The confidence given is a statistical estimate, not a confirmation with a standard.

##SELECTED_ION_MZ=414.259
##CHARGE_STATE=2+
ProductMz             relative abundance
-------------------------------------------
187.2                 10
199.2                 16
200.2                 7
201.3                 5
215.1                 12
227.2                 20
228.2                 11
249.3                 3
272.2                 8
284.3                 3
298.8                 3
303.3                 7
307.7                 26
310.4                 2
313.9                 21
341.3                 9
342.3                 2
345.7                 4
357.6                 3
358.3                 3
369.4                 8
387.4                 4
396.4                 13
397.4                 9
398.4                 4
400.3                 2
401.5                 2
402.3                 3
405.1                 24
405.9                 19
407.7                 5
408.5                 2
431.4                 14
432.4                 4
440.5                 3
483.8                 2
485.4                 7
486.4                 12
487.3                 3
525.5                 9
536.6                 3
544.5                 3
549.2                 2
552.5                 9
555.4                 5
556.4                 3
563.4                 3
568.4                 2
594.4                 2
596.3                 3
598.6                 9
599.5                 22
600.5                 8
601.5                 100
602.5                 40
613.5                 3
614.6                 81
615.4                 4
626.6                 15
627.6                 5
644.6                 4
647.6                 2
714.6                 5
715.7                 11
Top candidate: LLGLQGAR
Certainty: 95%
Chemical formula: C36H66N12O10 | Neutral mass: 826.503 Da
Matched peaks:
m/z 199.2: a2
m/z 227.2: b2
m/z 284.3: b3
m/z 303.3: y3
m/z 369.4: a4
m/z 431.4: y4
m/z 432.4: y4 M+1
m/z 525.5: b5
m/z 544.5: y5
m/z 601.5: y6
m/z 602.5: y6 M+1

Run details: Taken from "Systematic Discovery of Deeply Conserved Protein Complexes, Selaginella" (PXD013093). Organism of origin: Selaginella moellendorffii. Recorded for this sample: run type: fraction series; material: green tissue; extract: native protein extract, size exclusion chromatography; fraction: SEC fraction 23. Peptides were produced with trypsin as the protease. Measurements were performed with Orbitrap Fusion Lumos as the instrument. Low-resolution MS/MS; allow 0.5 m/z on fragment masses.